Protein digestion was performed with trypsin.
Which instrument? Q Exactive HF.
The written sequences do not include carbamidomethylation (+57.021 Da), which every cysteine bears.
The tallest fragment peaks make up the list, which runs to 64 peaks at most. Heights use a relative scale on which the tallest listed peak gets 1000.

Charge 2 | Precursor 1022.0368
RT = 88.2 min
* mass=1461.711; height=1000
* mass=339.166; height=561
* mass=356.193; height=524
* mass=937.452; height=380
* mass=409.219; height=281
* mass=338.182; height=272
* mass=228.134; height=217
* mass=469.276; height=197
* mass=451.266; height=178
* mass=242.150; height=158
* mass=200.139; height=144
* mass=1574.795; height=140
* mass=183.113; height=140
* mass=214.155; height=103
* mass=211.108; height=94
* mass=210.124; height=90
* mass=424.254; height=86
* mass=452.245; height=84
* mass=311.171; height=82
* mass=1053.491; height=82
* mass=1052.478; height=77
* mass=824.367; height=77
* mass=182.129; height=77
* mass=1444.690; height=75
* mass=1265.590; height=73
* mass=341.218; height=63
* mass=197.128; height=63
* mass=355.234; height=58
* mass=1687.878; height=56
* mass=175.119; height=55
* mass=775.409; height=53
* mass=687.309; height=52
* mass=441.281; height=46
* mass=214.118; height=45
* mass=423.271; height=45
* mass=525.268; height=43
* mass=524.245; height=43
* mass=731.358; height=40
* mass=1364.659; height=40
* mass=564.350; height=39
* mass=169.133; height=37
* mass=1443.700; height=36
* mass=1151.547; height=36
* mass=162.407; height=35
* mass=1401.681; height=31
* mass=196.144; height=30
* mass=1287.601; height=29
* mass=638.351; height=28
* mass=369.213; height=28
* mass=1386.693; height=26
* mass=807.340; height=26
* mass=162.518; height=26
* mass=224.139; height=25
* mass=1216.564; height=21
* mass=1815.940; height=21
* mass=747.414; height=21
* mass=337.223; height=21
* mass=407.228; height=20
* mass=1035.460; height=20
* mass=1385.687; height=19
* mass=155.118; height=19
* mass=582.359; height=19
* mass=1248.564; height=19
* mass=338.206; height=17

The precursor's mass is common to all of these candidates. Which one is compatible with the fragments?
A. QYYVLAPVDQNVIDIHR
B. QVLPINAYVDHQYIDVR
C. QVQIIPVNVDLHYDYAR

C
Count the b and y ions that match: 1 for A, 4 for B and 19 for C.

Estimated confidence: 0.99
Fragment matches:
- 175.119: y1
- 409.219: y3
- 524.245: y4
- 687.309: y5
- 824.367: y6
- 937.452: y7
- 1052.478: y8
- 1151.547: y9
- 1265.590: y10
- 1364.659: y11
- 1461.711: y12
- 731.358: y12^2+
- 1574.795: y13
- 1687.878: y14
- 1815.940: y15
- 228.134: b2
- 356.193: b3
- 469.276: b4
- 582.359: b5
- 807.340: y6-17
- 1035.460: y8-17
- 1248.564: y10-17
- 1443.700: y12-18
- 1444.690: y12-17
- 210.124: b2-18
- 211.108: b2-17
- 338.182: b3-18
- 339.166: b3-17
- 451.266: b4-18
- 452.245: b4-17
- 564.350: b5-18
- 200.139: a2
- 441.281: a4
- 169.133: int(PV-28)
- 197.128: int(PV)
- 214.118: int(VN)
- 214.155: int(QI-28)
- 242.150: int(QI)
- 311.171: int(PVN)
- 341.218: int(VQI)
- 355.234: int(QII)
- 424.254: int(IPVN)
- 525.268: int(PVNVD)
- 638.351: int(PVNVDL)